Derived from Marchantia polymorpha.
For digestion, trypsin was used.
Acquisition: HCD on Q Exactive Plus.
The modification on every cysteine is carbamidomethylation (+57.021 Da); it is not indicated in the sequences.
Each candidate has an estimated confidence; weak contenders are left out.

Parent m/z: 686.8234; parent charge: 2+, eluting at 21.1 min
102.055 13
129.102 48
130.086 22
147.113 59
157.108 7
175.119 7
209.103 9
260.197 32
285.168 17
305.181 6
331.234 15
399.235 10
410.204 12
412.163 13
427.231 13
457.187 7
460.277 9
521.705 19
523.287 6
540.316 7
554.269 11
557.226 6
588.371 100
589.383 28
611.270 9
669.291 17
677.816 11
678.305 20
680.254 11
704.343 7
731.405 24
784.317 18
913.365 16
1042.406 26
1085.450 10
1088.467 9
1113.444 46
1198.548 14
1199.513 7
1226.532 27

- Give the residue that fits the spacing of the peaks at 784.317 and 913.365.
  Observed 129.048, residue mass 129.043, matched to glutamate (E).

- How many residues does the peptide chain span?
  Residue count: 12.

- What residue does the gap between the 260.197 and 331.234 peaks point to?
  The two peaks differ by 71.037; this matches alanine (A), residue mass 71.037.

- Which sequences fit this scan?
  RQPGDDDEEALK [0.99]

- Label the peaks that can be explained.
  147.113 y(1)
260.197 y(2)
331.234 y(3)
460.277 y(4)
704.343 y(6)
1088.467 y(10)
285.168 b(2)
554.269 b(5)
669.291 b(6)
784.317 b(7)
913.365 b(8)
457.187 b(8)^2
1042.406 b(9)
521.705 b(9)^2
1113.444 b(10)
557.226 b(10)^2
1226.532 b(11)
129.102 y(1)-H2O
130.086 y(1)-NH3
1199.513 y(11)-NH3
1085.450 a(10)
677.816 prec-H2O^2
678.305 prec-NH3^2
102.055 E immonium

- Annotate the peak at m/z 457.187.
  That's b(8)^2 at m/z 457.187, in other words the first 8 residues (RQPGDDDE), charge 2+.

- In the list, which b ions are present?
  b2, b5, b6, b7, b8, b9, b10 and b11.

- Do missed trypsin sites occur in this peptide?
  Number missed: 1, directly after R1.